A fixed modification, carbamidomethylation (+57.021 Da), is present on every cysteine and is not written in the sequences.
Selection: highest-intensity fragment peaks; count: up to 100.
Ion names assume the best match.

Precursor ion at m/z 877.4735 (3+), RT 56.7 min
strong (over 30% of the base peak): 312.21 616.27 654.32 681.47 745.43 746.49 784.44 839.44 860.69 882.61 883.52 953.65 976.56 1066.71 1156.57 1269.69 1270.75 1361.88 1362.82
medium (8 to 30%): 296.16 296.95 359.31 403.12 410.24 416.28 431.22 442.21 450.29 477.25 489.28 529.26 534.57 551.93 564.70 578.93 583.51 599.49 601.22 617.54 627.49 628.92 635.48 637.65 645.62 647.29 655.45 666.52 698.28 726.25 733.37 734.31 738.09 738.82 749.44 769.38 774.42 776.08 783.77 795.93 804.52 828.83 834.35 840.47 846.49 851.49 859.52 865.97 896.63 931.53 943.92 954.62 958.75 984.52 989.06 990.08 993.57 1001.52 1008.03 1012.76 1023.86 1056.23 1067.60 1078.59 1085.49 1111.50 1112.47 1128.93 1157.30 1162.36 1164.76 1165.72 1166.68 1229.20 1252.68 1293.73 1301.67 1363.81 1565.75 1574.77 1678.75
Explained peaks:
mz,ion
416.28,y3
529.26,y4
616.27,y5
745.43,y6
882.61,y7
953.65,y8
477.25,y8++
1066.71,y9
1165.72,y10
583.51,y10++
1361.88,y12
681.47,y12++
738.09,y13++
896.63,y16++
989.06,y18++
442.21,b4
654.32,b6
839.44,b8
993.57,b10
1156.57,b11
578.93,b11++
1269.69,b12
635.48,b12++
733.37,b14++
1008.03,b19++
1164.76,b22++
865.97,b17-H2O++
655.45,b6 iso1
840.47,b8 iso1
883.52,y7 iso1
954.62,y8 iso1
1067.60,y9 iso1
1270.75,b12 iso1
1362.82,y12 iso1
Proposed sequence: VADRPDGQPGYLPVVIAHESLLQR
Probability: 0.99
PTMs: none | Theoretical neutral mass: 2629.3976 Da | Mass error: +0.4 ppm | Backbone bonds with an ion: 15 of 23 | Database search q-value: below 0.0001 | Neutral mass: 2629.399 Da | Order not shown by the fragments: V1-R4, P5-D6, G7-Q8, P9-G10, P13-V14, Q23-R24

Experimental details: Source species: Cutibacterium granulosum DSM 20700. Digested with trypsin. Acquired on Orbitrap Fusion Lumos with CID. The fragment scans are low resolution (about ±0.5 m/z).